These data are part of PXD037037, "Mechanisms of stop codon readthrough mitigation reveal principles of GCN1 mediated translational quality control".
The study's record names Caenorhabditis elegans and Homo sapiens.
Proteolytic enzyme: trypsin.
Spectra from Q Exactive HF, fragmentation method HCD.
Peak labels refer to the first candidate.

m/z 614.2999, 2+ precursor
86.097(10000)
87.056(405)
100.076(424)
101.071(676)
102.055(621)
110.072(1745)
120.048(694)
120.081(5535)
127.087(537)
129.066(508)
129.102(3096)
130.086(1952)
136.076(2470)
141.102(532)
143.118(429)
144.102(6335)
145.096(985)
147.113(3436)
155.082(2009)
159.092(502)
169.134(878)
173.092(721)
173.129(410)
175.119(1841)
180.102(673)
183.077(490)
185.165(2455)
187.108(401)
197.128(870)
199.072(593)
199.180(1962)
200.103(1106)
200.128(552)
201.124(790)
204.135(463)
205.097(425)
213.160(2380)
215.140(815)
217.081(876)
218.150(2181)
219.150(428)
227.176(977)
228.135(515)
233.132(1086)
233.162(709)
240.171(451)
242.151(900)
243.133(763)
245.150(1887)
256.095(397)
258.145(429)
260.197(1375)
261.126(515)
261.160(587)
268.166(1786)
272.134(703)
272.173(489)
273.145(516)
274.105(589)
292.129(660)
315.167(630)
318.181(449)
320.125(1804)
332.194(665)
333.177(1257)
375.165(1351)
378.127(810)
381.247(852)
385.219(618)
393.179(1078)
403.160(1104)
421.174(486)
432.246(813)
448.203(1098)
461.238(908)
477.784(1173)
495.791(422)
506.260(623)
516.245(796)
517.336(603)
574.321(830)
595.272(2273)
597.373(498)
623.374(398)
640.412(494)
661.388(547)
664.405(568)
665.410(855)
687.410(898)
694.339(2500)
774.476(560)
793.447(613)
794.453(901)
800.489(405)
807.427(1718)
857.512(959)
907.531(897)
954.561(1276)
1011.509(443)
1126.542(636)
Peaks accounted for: y1+ 147.113 | y2+ 218.150 | y3+ 333.177 | y4+ 448.203 | y5+ 595.272 | y6+ 694.339 | y7+ 807.427 | y9+ 1011.509 | y9++ 506.260 | y10+ 1126.542 | b2+ 217.081 | b3+ 274.105 | b4+ 421.174 | y1-H2O+ 129.102 | y1-NH3+ 130.086 | y2-NH3+ 201.124 | y3-H2O+ 315.167 | b2-H2O+ 199.072 | b3-H2O+ 256.095 | b4-H2O+ 403.160 | b5-H2O+ 516.245 | a4+ 393.179 | GFL internal 318.181 | N[Deamidated]GF internal 320.125 | FDD internal 378.127 | immonium L/I 86.097 | immonium F 120.081
Putative IDs:
1. TN[Deamidated]GFLVFDDAK (confidence 99%)
Chemical formula: C56H82N12O19; Precursor error: +2.7 ppm; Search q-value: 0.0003; Protein: EGF-like domain-containing protein (kola-5, Q9XUF9); Species: Caenorhabditis elegans; Measured neutral mass: 1226.585 Da; Residues whose order the peaks leave open: none